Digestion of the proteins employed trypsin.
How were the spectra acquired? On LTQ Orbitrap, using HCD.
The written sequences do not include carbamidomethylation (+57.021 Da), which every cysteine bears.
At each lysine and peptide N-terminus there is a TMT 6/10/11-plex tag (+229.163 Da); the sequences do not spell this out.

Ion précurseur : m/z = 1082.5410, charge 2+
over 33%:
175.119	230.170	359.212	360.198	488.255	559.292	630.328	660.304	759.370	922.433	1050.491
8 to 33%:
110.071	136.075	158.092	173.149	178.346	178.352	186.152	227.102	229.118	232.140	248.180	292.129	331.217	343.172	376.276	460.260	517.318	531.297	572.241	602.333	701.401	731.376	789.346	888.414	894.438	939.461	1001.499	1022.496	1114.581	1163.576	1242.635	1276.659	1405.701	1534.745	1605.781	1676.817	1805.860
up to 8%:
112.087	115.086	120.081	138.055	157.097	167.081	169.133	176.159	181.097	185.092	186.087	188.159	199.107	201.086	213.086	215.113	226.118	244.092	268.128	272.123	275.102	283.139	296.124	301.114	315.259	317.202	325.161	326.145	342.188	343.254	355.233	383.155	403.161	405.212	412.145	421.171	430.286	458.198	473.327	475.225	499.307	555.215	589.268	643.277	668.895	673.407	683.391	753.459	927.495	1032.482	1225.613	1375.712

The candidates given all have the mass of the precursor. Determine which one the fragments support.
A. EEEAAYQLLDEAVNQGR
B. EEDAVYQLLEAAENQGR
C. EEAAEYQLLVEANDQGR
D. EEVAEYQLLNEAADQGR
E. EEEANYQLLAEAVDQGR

Answer: C

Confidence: firm
Fragment annotation: 175.119 y1 +R, 232.140 y2 +G, 360.198 y3 +Q, 475.225 y4 +D, 589.268 y5 +N, 660.304 y6 +A, 789.346 y7 +E, 888.414 y8 +V, 1001.499 y9 +L, 1114.581 y10 +L, 1242.635 y11 +Q, 1405.701 y12 +Y, 1534.745 y13 +E, 1605.781 y14 +A, 1676.817 y15 +A, 1805.860 y16 +E, 359.212 b1 +E, 488.255 b2 +E, 559.292 b3 +A, 630.328 b4 +A, 759.370 b5 +E, 922.433 b6 +Y, 1050.491 b7 +Q, 1163.576 b8 +L, 1276.659 b9 +L, 158.092 y1-NH3, 215.113 y2-NH3, 342.188 y3-H2O, 343.172 y3-NH3, 458.198 y4-NH3, 572.241 y5-NH3, 643.277 y6-NH3, 1225.613 y11-NH3, 1032.482 b7-H2O, 331.217 a1, 460.260 a2, 531.297 a3, 602.333 a4, 731.376 a5, 894.438 a6, 1022.496 a7, 186.087 internal-AN, 201.086 internal-EA, 229.118 internal-VE, 244.092 internal-DQ, 272.123 internal-EAA, 292.129 internal-YQ, 301.114 internal-AND, 355.233 internal-QLL, 403.161 internal-EYQ-H2O, 405.212 internal-YQL, 421.171 internal-EYQ, 112.087 immonium R-NH3, 136.075 immonium Y, 230.170 cleaved tag